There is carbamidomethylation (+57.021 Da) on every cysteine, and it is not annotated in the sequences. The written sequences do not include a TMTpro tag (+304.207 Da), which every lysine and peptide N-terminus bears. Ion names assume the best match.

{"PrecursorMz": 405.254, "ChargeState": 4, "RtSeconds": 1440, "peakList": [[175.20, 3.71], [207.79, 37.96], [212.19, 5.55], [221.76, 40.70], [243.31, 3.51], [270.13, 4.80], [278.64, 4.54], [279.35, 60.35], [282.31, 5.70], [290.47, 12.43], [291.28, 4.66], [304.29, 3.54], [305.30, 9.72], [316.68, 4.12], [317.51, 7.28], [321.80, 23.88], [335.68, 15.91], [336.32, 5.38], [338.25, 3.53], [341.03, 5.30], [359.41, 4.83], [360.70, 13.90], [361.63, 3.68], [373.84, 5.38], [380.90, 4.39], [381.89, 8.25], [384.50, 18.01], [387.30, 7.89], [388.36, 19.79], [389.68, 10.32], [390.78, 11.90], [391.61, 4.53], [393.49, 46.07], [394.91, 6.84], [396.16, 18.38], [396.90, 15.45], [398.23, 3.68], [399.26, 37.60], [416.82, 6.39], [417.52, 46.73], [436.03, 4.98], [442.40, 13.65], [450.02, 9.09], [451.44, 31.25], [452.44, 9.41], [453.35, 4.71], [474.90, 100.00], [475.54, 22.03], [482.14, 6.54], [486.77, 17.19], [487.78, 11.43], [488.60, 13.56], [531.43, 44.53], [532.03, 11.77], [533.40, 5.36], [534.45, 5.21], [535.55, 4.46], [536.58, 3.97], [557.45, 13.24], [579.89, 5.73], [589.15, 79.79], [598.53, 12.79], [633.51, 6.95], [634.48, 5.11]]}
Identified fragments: y1 at 175.20, y4^2 at 417.52, y5^2 at 474.90, y6^2 at 531.43, y7^2 at 589.15, b1 at 442.40, b1^2 at 221.76, b2 at 557.45, b2^2 at 279.35, b3^2 at 335.68, b4^2 at 393.49, b5^2 at 450.02
Best candidate: HDLDIIKR
Estimated confidence: very strong
Next best: none
PTMs: only the fixed ones; Formula: C60[13C]14H126N16[15N]4O19; Monoisotopic mass: 1616.9859 Da; Matched intensity: 47%; Source protein: Ran-binding protein 6 (RANBP6, O60518); Position in protein: 176-183

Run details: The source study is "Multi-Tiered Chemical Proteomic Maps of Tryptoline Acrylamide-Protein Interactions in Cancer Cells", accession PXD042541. The sample analysed here came from Homo sapiens. Recorded for this sample: strain: Ramos; material: cells. Peptides were produced with trypsin as the protease. Fragmentation: CID. Fragments were measured at unit resolution, so match them within 0.5 m/z.